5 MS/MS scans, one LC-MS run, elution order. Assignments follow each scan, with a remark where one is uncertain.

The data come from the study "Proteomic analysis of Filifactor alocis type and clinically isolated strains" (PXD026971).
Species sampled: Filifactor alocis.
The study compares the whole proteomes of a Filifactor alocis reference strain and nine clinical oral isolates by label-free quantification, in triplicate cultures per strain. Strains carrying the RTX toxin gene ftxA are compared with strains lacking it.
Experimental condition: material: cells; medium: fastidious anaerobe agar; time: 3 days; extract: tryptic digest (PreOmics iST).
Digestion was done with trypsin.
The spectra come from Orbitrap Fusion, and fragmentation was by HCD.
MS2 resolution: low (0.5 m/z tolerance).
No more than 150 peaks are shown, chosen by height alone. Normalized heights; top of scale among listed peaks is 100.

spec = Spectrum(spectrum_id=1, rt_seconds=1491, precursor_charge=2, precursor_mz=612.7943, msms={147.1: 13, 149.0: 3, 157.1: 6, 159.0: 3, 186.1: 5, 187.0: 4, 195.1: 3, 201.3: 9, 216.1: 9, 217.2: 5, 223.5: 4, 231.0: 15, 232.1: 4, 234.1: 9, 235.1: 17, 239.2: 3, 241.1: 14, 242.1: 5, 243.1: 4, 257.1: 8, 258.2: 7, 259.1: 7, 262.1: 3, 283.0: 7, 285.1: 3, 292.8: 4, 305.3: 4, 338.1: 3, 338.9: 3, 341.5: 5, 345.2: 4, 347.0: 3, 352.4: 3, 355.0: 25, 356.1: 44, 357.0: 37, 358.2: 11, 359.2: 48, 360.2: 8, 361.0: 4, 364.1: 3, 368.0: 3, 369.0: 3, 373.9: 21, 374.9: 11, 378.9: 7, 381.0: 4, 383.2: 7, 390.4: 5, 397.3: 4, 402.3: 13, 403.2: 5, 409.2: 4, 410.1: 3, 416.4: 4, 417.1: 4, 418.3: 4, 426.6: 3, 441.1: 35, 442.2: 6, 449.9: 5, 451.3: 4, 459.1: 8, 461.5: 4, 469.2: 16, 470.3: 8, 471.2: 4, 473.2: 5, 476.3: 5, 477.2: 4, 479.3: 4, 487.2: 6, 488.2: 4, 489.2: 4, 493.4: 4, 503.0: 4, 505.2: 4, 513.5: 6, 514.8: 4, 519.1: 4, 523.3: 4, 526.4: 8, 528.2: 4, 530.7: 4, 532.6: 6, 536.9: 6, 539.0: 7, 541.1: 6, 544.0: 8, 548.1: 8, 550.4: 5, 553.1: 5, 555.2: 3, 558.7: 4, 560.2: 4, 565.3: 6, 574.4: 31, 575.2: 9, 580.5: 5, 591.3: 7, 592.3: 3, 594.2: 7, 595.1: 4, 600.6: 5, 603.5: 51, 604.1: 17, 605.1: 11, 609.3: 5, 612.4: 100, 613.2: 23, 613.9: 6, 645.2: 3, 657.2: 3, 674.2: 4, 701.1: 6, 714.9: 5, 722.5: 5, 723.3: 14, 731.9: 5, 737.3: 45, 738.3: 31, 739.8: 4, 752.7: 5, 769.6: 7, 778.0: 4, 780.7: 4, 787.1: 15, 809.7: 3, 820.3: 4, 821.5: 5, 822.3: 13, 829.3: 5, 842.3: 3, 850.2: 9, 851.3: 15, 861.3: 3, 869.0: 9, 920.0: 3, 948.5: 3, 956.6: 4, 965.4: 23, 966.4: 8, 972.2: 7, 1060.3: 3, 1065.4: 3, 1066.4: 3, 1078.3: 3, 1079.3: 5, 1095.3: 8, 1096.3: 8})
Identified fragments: nothing assigned
Potential peptides: unidentified

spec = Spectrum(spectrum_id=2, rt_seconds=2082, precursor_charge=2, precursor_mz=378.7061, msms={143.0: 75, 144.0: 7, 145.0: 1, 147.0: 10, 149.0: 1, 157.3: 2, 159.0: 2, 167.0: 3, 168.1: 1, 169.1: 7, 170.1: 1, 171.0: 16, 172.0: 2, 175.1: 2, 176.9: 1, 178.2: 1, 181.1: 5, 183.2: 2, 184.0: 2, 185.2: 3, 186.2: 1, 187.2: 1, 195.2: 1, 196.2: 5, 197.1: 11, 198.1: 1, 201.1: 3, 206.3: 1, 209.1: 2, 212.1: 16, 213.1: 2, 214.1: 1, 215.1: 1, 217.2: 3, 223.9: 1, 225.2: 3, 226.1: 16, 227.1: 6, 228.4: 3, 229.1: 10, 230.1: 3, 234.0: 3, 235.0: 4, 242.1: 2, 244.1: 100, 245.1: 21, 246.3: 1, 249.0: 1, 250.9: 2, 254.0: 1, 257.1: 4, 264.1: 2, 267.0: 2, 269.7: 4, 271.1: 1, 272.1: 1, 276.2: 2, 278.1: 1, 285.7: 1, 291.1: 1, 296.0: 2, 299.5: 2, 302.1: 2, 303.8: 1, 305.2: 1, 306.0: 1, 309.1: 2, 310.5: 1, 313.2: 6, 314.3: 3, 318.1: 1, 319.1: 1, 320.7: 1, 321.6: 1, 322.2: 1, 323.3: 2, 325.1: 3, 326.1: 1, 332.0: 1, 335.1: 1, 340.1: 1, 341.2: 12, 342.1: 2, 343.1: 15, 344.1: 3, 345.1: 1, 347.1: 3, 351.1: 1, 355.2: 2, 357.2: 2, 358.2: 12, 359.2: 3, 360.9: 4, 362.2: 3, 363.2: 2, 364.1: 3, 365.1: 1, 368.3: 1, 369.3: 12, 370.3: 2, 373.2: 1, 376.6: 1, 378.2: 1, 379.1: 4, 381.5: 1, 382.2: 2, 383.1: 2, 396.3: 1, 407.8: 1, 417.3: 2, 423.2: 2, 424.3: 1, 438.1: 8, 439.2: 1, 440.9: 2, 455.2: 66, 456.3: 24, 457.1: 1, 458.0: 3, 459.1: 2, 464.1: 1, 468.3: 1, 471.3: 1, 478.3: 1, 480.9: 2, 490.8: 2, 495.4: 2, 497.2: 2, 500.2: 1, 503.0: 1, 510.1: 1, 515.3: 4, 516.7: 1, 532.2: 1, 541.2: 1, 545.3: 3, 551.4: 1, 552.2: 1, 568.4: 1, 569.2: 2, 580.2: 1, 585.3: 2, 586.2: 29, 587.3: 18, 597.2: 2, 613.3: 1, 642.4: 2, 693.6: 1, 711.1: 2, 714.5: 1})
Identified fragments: 147.0 [y1 +K]; 244.1 [y2 +P]; 358.2 [y3 +N]; 455.2 [y4 +P]; 586.2 [y5 +M]; 171.0 [b2 +GL]; 226.1 [y2-H2O]; 438.1 [y4-NH3]; 569.2 [y5-NH3]; 143.0 [a2]; 359.2 [y3+i]; 439.2 [y4-NH3+i]; 456.3 [y4+i]
Potential peptides:
  GLMPNPK	tentative

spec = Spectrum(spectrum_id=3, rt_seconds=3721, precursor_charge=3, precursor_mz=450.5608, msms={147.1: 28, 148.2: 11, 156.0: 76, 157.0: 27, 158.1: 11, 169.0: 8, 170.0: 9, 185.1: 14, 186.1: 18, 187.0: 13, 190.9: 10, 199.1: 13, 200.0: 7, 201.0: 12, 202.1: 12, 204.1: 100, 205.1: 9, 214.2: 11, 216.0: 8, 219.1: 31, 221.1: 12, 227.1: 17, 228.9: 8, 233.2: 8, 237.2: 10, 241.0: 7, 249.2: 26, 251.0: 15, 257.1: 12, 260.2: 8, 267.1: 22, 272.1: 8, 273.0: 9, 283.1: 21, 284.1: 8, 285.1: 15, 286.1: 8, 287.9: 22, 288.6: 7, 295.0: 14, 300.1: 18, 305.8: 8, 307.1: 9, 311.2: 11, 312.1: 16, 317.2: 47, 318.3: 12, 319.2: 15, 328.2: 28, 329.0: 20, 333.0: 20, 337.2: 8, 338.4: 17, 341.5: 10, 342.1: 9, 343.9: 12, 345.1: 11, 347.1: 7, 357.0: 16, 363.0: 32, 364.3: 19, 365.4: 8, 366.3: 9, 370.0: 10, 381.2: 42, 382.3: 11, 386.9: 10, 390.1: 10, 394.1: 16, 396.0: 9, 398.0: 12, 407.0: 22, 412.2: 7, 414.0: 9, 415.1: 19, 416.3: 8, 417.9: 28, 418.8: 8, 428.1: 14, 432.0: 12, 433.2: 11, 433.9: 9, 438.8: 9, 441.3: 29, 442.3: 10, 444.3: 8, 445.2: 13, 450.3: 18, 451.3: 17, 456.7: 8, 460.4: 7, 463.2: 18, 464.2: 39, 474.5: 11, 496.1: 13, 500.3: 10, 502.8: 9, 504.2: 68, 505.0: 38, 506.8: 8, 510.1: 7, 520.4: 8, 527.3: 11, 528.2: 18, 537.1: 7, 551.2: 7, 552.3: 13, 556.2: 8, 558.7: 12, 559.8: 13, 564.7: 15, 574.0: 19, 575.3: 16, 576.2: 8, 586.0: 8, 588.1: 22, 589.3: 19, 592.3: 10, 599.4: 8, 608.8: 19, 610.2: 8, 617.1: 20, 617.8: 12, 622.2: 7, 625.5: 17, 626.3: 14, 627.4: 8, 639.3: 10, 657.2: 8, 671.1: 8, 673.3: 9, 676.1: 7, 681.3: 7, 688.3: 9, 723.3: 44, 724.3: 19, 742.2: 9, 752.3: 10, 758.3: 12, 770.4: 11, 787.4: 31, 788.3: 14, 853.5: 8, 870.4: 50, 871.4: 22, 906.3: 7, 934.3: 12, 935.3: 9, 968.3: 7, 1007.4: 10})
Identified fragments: 147.1 [y1 +K]; 204.1 [y2 +G]; 317.2 [y3 +L]; 464.2 [y4 +F]; 592.3 [y5 +Q]; 723.3 [y6 +M]; 870.4 [y7 +F]; 1007.4 [y8 +H]; 504.2 [y8(2+)]; 214.2 [b2 +VN]; 758.3 [b6]; 574.0 [b9(2+) +QFL]; 463.2 [b4-NH3]; 610.2 [b5-NH3]; 186.1 [a2 or y2-H2O]; 724.3 [y6+i]; 871.4 [y7+i]
Potential peptides:
  VNEHFMQFLGK	confident
Formula: C62H92N16O16S
Source protein: Fimbrial assembly protein PilN (HMPREF0389_00415, D6GS59)
Location: 102-112
Order taken from the database: V1-N2

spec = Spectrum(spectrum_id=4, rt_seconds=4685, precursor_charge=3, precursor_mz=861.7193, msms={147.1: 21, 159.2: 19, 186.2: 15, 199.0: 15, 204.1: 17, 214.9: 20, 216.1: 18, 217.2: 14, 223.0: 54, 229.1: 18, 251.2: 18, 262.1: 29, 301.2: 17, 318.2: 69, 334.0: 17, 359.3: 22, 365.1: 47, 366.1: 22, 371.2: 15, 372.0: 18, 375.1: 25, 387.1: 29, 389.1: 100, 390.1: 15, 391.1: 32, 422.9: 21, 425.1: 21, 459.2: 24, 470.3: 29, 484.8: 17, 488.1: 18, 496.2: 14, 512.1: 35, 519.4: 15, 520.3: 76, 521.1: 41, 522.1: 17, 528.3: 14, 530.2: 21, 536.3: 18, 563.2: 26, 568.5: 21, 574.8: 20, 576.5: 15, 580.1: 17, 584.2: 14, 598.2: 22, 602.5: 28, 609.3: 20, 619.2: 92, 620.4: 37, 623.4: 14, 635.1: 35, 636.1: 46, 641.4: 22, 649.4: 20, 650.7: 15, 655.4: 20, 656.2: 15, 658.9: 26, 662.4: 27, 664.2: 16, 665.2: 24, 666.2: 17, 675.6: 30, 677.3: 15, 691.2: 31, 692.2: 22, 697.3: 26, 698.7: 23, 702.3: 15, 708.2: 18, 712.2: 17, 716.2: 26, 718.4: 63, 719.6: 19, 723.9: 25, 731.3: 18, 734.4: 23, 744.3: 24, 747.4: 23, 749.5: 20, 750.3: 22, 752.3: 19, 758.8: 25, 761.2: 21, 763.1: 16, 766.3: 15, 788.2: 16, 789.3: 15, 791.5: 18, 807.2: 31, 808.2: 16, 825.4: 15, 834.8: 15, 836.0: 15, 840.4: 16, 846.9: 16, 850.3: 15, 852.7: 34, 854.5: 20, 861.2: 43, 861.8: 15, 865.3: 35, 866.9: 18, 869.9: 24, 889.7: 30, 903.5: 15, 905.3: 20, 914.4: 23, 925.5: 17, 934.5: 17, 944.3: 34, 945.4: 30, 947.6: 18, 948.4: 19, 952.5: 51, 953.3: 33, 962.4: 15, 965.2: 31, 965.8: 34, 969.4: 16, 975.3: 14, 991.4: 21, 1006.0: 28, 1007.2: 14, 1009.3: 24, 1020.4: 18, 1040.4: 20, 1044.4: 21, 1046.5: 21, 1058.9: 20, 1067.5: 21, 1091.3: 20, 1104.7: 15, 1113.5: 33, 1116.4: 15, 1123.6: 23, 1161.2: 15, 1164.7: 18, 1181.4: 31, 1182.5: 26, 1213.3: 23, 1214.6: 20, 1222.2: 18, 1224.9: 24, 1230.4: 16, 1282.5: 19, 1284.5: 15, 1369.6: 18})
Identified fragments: nothing assigned
Potential peptides: not identified

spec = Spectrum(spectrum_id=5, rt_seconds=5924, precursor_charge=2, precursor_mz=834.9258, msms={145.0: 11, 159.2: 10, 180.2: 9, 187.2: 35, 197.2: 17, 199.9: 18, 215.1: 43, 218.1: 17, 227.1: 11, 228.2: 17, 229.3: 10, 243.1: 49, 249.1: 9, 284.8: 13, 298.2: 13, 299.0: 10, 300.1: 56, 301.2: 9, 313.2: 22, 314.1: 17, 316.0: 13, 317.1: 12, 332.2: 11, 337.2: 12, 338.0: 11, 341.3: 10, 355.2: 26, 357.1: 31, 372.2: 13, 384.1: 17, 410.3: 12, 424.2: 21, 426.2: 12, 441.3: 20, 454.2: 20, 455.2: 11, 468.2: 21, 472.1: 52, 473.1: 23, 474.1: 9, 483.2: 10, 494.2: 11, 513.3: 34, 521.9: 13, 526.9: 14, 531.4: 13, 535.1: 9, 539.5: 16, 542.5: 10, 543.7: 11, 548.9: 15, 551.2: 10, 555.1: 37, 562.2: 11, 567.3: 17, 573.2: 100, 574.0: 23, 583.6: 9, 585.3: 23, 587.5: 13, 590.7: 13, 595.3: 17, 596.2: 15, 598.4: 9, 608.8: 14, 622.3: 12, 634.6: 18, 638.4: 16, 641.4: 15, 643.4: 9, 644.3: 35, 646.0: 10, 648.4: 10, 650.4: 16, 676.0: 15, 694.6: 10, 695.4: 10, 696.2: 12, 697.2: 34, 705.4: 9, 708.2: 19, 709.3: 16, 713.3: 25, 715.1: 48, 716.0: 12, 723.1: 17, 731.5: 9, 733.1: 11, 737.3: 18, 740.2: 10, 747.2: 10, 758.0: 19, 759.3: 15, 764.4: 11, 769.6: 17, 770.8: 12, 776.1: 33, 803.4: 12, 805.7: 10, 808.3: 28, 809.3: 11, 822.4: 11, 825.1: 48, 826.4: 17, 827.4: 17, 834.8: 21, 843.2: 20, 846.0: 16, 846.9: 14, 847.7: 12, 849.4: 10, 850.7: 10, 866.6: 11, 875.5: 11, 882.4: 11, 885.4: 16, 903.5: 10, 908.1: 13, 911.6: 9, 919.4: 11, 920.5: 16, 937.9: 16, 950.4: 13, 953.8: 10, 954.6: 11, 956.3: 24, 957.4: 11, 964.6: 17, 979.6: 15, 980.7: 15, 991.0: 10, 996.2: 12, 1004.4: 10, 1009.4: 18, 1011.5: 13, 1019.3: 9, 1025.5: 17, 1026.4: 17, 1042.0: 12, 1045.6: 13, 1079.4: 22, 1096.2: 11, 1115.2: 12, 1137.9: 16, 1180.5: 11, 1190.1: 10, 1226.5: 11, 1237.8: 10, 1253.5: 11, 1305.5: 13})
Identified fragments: nothing assigned
Potential peptides: unassigned